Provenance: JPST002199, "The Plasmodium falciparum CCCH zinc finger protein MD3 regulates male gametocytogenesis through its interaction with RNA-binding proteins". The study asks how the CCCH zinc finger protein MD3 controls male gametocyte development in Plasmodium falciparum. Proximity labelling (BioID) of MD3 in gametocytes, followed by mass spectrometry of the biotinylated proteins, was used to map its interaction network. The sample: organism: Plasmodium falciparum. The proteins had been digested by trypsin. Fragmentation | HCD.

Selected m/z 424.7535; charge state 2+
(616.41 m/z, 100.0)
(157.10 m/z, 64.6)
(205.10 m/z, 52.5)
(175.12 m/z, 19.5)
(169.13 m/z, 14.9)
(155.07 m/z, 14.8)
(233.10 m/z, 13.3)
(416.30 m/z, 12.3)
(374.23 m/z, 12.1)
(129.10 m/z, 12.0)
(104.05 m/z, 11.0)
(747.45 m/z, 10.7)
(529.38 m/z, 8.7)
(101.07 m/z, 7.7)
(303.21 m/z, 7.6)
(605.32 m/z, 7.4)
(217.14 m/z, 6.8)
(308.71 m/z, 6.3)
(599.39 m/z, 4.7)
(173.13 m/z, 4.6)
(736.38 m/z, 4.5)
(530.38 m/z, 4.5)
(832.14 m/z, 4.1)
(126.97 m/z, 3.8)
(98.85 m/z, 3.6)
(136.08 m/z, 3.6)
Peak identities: y_1 +R = 175.12, y_2 +K = 303.21, y_3 +L = 416.30, y_4 +L = 529.38, y_5 +S = 616.41, y_5++ = 308.71, y_6 +M = 747.45, y_6++ = 374.23, b_2 +TM = 233.10, y_5-NH3 = 599.39, a_2 = 205.10, immonium M = 104.05
Possible peptides:
1. TMSLLKR (prob. 0.99)
Mods: none; Precursor error: -3.0 ppm; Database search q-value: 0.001; Measured neutral mass: 847.492 Da; Order taken from the database: none